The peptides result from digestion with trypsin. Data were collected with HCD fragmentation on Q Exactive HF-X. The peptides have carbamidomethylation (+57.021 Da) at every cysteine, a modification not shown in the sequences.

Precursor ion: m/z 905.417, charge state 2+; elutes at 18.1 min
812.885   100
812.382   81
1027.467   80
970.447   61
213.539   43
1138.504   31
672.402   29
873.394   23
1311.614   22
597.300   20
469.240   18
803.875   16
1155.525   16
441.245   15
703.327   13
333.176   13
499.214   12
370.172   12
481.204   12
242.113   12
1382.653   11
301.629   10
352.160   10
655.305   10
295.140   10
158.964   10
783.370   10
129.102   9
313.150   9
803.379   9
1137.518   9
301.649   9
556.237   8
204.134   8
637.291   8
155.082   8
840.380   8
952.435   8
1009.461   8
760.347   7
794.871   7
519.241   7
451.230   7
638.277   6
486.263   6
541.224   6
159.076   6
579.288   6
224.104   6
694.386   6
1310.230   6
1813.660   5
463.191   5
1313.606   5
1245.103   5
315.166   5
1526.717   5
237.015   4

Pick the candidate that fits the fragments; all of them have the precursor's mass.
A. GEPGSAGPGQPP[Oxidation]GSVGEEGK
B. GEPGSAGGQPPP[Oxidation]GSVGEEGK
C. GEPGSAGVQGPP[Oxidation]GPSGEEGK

Option C.

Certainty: highly likely, 90%
Fragment ions: 129.102: y_1-H2O, 155.082: int PG, 159.076: a_2, 204.134: y_2, 224.104: int PGS-H2O, 242.113: int PGS, 313.150: int PGSA, 315.166: y_3-H2O, 333.176: y_3, 370.172: int PGSAG, 469.240: int PGSAGV, 481.204: b_6-H2O, 499.214: b_6, 519.241: y_5, 541.224: int P[Oxidation]GPSGE, 556.237: b_7, 637.291: b_8-H2O, 655.305: b_8, 703.327: y_7, 760.347: y_8, 783.370: b_9, 803.379: y_18-H2O^2, 803.875: y_18-NH3^2, 812.382: y_18^2, 812.885: y_18^2 M+1, 840.380: b_10, 873.394: y_9, 952.435: y_10-H2O, 970.447: y_10, 1009.461: y_11-H2O, 1027.467: y_11, 1137.518: y_12-H2O, 1138.504: y_12-NH3, 1155.525: y_12, 1311.614: y_14, 1382.653: y_15, 1526.717: y_17